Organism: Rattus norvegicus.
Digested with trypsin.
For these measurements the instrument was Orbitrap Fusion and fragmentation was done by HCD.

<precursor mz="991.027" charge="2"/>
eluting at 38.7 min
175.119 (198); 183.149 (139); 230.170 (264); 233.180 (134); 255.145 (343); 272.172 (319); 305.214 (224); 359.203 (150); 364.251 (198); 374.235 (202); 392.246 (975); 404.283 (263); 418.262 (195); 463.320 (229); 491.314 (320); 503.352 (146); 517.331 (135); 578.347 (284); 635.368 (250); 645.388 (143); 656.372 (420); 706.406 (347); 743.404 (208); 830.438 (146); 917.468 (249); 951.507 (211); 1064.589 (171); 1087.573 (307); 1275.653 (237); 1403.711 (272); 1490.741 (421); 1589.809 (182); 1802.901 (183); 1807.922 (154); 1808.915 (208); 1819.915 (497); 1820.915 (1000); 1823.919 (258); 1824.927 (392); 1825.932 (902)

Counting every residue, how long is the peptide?
Peptide length = 18 residues.

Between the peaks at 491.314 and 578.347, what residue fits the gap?
Taking the difference yields 87.033, in agreement with serine (S), residue mass 87.032.

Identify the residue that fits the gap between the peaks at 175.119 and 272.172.
Here the gap is 97.053, a match for proline (P) with its residue mass of 97.053.

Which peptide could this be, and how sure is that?
(+304.21)-SVSGASTGLSSSPLSSPR 99%

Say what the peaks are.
{"392.246": "b1", "1490.741": "y16", "656.372": "y6", "706.406": "b5", "255.145": "y2-NH3", "491.314": "b2", "272.172": "y2", "1087.573": "y11", "578.347": "b3", "1403.711": "y15", "635.368": "b4", "917.468": "y9", "1275.653": "y13", "463.320": "a2", "305.214": "intact tag", "951.507": "b8", "743.404": "y7", "175.119": "y1", "364.251": "a1", "1589.809": "y17", "1064.589": "b9", "359.203": "y3", "830.438": "y8"}

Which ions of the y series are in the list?
y1, y2, y3, y6, y7, y8, y9, y11, y13, y15, y16 and y17.

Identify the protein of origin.
Serine/threonine-protein kinase BRSK1 (Brsk1, B2DD29), residues 432 to 449 (other genes whose proteins hold it: 1).

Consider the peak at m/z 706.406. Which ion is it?
m/z 706.406 represents b5, namely the first 5 residues (SVSGA), charge 1+.